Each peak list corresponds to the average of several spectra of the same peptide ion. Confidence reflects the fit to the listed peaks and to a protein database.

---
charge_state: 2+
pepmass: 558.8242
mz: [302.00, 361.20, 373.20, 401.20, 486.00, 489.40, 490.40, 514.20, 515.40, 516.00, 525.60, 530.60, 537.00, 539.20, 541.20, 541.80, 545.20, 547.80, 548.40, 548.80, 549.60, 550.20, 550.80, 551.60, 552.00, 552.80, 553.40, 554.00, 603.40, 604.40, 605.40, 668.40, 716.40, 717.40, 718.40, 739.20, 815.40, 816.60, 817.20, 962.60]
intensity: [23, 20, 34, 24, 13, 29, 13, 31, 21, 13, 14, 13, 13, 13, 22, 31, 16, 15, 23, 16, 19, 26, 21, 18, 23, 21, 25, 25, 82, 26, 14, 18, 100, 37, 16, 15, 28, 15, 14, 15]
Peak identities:
| m/z | ion |
|---|---|
| 361.20 | y3 |
| 489.40 | y5 |
| 603.40 | y6 |
| 716.40 | y7 |
| 815.40 | y8 |
| 962.60 | y9 |
| 302.00 | b3 |
| 401.20 | b4 |
| 514.20 | b5 |
| 668.40 | b7-NH3 |
| 373.20 | a4 |
| 490.40 | y5 M+1 |
| 604.40 | y6 M+1 |
| 717.40 | y7 M+1 |
| 816.60 | y8 M+1 |
First choice: GPFVLNGATIK
Estimated probability: 0.99
Share of listed intensity explained: 52%
Bonds covered: 6 of 10

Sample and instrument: The sample originates from Danio rerio. Method used for fragmentation: CID. Fragment tolerance: 0.5 m/z.